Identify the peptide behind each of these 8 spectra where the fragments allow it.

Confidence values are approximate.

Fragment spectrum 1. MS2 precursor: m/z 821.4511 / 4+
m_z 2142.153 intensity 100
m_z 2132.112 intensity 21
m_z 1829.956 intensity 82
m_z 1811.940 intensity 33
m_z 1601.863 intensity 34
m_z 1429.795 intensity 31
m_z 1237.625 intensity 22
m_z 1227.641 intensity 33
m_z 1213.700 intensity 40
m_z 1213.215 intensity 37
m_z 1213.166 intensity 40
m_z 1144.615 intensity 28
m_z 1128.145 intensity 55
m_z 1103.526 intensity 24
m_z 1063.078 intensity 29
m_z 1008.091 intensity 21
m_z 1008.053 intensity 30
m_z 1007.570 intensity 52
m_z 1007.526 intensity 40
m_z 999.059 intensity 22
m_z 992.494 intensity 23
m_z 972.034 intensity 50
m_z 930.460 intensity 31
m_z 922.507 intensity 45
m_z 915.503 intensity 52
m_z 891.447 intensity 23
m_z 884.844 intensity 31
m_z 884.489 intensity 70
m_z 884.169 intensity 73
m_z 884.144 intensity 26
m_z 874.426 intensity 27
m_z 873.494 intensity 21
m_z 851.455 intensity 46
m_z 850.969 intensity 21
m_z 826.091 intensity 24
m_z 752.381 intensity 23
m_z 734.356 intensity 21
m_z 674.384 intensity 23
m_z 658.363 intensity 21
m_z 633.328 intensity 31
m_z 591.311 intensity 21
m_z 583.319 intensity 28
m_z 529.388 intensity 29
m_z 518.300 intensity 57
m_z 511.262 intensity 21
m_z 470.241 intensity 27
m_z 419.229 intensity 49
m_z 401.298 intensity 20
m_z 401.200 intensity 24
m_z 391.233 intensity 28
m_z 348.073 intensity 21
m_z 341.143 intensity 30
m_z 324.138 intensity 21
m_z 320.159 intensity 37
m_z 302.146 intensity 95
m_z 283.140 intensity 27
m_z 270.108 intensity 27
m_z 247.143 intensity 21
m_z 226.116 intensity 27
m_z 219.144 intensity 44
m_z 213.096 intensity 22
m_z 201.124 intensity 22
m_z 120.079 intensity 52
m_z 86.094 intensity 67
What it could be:
1. ATFVVDPQGIIQAIEVTAEGIGRDASDLLRK (0.90)
Molecular formula: C144H240N40O47
Bonds covered: 13 of 30
From protein: Alkyl hydroperoxide reductase C (ahpC, P0AE10)
Position in protein: 121-151
Marked peaks: 86.094 = immonium L/I, 120.079 = immonium F, 201.124 = internal VT, 247.143 = internal FV, 283.140 = internal PQG, 302.146 = b3-H2O, 320.159 = b3, 391.233 = a4, 419.229 = b4, 518.300 = b5, 529.388 = y4, 633.328 = b6, 850.969 = y16(2+), 884.144 = y25(3+), 915.503 = y17(2+), 922.507 = y26(3+), 972.034 = y18(2+), 1007.570 = y19(2+), 1063.078 = y20-NH3(2+), 1213.166 = y23(2+), 1429.795 = y13, 1601.863 = y15, 1811.940 = y17-H2O, 1829.956 = y17, 2142.153 = y20

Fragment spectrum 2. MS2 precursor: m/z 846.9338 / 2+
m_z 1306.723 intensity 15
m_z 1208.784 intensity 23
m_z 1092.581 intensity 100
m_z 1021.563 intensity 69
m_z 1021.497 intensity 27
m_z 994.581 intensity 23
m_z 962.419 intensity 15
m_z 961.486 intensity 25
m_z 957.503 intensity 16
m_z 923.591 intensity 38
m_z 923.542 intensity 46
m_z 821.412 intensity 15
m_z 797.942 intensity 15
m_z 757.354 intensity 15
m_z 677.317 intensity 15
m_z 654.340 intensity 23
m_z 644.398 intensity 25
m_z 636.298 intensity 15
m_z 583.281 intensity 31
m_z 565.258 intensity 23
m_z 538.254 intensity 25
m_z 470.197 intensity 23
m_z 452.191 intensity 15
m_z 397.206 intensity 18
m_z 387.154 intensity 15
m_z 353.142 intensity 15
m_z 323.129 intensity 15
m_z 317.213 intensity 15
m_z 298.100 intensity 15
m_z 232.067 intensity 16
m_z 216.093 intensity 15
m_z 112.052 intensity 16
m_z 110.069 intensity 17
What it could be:
1. EGEATLAPS(+79.97)LDLVGKI (0.80)
2. EGEAT(+79.97)LAPSLDLVGKI (0.10)
From protein: Alkyl hydroperoxide reductase C (ahpC, P0AE10)
Position in protein: 172-187
Marked peaks, assuming the first: 298.100 = b3-H2O, 317.213 = y3, 387.154 = b4, 470.197 = b5-H2O, 583.281 = b6-H2O, 644.398 = y6, 797.942 = p-H3PO4(2+), 923.542 = y9-H3PO4, 994.581 = y10-H3PO4, 1092.581 = y10, 1306.723 = y12

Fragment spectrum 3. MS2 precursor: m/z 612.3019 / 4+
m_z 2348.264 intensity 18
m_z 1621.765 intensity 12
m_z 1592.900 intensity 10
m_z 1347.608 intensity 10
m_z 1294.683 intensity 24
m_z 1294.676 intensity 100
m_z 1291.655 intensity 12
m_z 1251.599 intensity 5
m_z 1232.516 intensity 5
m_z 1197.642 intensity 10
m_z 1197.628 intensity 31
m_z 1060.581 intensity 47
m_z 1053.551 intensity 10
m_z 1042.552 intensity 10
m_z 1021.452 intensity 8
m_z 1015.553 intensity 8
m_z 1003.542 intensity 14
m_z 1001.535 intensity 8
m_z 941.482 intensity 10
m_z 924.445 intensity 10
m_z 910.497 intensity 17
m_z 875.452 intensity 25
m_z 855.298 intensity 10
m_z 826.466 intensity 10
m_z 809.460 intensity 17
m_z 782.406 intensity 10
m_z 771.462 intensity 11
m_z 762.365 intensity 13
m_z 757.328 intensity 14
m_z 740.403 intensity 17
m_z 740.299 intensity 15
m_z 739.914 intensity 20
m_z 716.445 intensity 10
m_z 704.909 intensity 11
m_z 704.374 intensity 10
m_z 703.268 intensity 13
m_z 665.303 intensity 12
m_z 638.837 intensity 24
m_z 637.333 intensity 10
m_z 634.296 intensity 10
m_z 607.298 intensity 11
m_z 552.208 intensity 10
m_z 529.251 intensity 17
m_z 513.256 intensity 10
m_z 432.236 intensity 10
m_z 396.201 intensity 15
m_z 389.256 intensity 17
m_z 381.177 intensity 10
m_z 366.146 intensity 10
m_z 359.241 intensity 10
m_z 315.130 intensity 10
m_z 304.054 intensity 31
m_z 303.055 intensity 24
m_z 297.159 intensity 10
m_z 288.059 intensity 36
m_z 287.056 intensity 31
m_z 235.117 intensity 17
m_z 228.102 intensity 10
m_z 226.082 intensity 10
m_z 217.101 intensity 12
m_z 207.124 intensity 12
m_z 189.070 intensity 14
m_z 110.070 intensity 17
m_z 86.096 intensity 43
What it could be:
1. MGS(+79.97)TGIGNGIAIPHGKLEEDTLR (0.60)
2. MGST(+79.97)GIGNGIAIPHGKLEEDTLR (0.35)
From protein: Nitrogen regulatory protein (ptsN, P69829)
Position in protein: 60-82
Marked peaks, assuming the first: 86.096 = immonium L/I, 110.070 = immonium H, 189.070 = b2, 389.256 = y3, 432.236 = y11(3+), 529.251 = b6-H3PO4, 638.837 = y11-H2O(2+), 704.374 = y12(2+), 739.914 = y13(2+), 757.328 = b9-H3PO4, 762.365 = y6, 855.298 = b9, 875.452 = y7, 910.497 = y17(2+), 1003.542 = y8, 1042.552 = y9-H2O, 1060.581 = y9, 1197.628 = y10, 1232.516 = b13-NH3, 1294.676 = y11

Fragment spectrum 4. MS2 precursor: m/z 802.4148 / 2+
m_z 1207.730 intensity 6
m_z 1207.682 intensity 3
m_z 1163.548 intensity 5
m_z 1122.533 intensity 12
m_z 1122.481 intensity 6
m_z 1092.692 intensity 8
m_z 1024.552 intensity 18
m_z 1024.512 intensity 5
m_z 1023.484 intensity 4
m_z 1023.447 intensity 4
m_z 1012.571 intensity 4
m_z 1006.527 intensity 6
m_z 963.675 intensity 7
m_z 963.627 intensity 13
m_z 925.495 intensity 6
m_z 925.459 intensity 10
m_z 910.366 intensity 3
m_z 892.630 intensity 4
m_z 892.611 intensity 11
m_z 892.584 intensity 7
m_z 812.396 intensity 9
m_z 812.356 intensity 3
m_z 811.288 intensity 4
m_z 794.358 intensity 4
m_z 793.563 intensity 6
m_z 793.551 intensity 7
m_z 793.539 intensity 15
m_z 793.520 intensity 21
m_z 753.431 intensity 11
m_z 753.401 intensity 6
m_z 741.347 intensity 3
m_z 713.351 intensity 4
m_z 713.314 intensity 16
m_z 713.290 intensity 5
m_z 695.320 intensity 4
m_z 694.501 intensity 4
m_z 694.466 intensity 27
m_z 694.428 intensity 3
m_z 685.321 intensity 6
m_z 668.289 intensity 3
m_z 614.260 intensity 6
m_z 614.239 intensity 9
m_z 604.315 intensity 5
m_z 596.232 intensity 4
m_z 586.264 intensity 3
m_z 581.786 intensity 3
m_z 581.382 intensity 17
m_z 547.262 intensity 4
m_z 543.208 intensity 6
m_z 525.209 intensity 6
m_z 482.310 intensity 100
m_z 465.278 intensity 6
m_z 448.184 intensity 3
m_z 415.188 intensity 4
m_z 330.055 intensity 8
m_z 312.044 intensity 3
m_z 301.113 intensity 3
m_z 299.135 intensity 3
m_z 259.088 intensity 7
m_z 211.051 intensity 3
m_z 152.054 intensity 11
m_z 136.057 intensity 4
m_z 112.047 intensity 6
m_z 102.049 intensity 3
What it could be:
1. ASGT(+79.97)DEAVVLVPPIR (0.50)
2. AS(+79.97)GTDEAVVLVPPIR (0.45)
From protein: Large ribosomal subunit assembly factor BipA (bipA, P0A3B3)
Position in protein: 548-562
Marked peaks, assuming the first: 299.135 = b4-H3PO4, 415.188 = internal DEAV, 465.278 = y4-NH3, 482.310 = y4, 543.208 = b6-H3PO4, 581.382 = y5, 614.239 = b7-H3PO4, 694.466 = y6, 713.314 = b8-H3PO4, 753.431 = p-H3PO4(2+), 793.539 = y7, 811.288 = b8, 812.396 = b9-H3PO4, 892.611 = y8, 910.366 = b9, 925.459 = b10-H3PO4, 963.627 = y9, 1023.447 = b10, 1024.512 = b11-H3PO4, 1092.692 = y10, 1122.533 = b11, 1207.682 = y11

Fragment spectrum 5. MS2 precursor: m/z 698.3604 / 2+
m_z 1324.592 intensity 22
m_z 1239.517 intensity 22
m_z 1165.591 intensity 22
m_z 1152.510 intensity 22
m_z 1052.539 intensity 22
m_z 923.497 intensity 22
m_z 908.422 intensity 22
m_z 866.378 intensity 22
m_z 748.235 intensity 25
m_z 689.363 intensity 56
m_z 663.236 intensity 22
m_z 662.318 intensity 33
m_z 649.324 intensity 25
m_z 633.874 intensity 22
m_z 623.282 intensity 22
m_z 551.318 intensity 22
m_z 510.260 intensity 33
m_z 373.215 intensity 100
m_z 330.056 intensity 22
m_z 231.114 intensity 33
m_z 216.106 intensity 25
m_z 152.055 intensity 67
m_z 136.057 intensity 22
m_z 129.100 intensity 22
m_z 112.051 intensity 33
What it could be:
1. ETLEDAVKHPEK (0.90)
Molecular formula: C60H98N16O22
Bonds covered: 4 of 11
From protein: Autonomous glycyl radical cofactor (grcA, P68067)
Position in protein: 81-92
Marked peaks: 373.215 = y3, 510.260 = y4, 689.363 = p-H2O(2+), 923.497 = y8, 1052.539 = y9

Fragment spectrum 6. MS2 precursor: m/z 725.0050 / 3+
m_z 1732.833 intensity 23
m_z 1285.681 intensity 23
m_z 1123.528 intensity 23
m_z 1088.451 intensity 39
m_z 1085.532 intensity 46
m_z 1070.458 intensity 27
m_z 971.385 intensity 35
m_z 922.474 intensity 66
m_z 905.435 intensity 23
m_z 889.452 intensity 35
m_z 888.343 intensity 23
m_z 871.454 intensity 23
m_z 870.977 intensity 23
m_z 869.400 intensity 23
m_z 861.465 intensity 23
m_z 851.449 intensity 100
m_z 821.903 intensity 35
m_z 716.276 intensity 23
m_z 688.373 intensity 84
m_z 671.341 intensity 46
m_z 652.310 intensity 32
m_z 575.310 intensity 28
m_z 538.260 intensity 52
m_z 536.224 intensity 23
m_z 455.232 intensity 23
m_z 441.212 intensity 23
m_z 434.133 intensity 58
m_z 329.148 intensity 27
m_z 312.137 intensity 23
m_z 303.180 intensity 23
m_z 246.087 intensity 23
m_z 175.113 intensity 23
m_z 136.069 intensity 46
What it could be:
1. SGEC(+57.02)PPPYTVYAYANSLQR (0.90)
Molecular formula: C96H141N25O31S
Bonds covered: 8 of 18
From protein: Glucose-1-phosphatase (agp, P19926)
Position in protein: 98-116
Marked peaks: 303.180 = y2, 434.133 = b4, 671.341 = y6-NH3, 688.373 = y6, 821.903 = y14(2+), 851.449 = y7, 888.343 = b8, 905.435 = y8-NH3, 922.474 = y8, 971.385 = b9-H2O, 1070.458 = b10-H2O, 1085.532 = y9, 1088.451 = b10

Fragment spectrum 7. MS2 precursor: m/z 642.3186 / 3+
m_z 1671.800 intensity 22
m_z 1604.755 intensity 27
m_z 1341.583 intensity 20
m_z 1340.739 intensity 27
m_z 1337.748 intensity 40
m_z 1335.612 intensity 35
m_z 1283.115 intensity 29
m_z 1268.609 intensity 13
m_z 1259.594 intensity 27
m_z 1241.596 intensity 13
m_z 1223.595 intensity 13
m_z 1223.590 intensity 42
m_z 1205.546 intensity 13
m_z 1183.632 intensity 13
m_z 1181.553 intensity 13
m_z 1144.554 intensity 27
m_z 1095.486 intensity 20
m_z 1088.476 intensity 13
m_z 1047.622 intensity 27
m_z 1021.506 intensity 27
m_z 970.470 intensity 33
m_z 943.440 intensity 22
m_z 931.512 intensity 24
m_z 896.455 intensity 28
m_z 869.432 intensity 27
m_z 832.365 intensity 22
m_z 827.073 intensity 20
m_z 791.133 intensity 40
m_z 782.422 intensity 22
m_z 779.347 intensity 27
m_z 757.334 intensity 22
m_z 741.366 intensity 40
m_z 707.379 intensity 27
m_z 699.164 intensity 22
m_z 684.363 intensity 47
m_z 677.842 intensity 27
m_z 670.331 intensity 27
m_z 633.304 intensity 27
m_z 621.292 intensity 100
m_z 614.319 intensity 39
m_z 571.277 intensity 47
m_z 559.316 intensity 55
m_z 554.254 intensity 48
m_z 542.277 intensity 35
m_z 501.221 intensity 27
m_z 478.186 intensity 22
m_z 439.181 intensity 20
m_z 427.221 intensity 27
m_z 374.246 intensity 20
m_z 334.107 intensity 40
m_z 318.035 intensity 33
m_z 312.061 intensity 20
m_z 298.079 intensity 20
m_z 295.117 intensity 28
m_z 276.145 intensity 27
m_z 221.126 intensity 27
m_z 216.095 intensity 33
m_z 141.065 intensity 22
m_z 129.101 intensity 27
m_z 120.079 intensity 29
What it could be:
1. AAALDELIPGLLSEY(+79.97)NR (0.50)
2. AAALDELIPGLLS(+79.97)EYNR (0.10)
3. another sequence or form (0.40)
Marked peaks, assuming the first: 571.277 = b6, 621.292 = y10(2+), 677.842 = y11(2+), 684.363 = b7, 1223.590 = y10-H2O, 1241.596 = y10

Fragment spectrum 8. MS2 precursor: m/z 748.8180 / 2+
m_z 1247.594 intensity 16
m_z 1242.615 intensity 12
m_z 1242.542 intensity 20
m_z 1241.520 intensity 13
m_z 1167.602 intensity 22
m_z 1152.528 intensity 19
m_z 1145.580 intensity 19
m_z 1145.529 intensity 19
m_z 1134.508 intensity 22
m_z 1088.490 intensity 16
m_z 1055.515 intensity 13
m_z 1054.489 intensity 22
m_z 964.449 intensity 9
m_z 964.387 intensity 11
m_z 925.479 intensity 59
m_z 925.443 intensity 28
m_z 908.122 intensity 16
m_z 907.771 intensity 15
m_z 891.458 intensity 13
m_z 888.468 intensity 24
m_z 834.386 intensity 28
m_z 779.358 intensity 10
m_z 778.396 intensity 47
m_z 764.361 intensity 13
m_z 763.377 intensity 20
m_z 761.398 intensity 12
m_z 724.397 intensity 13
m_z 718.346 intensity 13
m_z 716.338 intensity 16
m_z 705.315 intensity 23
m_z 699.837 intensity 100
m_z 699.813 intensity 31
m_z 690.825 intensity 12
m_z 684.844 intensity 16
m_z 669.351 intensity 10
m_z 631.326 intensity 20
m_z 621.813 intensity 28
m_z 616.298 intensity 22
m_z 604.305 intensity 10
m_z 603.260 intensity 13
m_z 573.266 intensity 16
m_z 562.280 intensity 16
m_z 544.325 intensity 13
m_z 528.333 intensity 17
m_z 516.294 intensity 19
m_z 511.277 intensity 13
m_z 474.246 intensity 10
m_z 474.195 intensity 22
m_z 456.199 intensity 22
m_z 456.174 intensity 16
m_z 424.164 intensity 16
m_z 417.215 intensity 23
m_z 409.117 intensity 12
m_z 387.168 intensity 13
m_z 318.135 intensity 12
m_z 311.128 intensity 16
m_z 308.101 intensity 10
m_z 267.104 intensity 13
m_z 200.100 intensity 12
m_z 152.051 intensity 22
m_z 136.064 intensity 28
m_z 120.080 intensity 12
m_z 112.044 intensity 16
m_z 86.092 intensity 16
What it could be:
1. SS(+79.97)PGYFFDVQNR (0.65)
2. S(+79.97)SPGYFFDVQNR (0.30)
From protein: Hydrogenase-1 large chain (hyaB, P0ACD8)
Position in protein: 158-169
Marked peaks, assuming the first: 120.080 = immonium F, 409.117 = b4, 417.215 = y3, 474.195 = b5-H3PO4, 516.294 = y4, 573.266 = y9(2+), 631.326 = y5, 699.837 = p-H3PO4(2+), 778.396 = y6, 925.443 = y7, 1145.529 = y9

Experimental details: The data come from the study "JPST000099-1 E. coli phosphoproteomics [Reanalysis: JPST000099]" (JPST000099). This one is from Escherichia coli. Proteolytic enzyme: trypsin. The instrument in this experiment was TripleTOF 5600.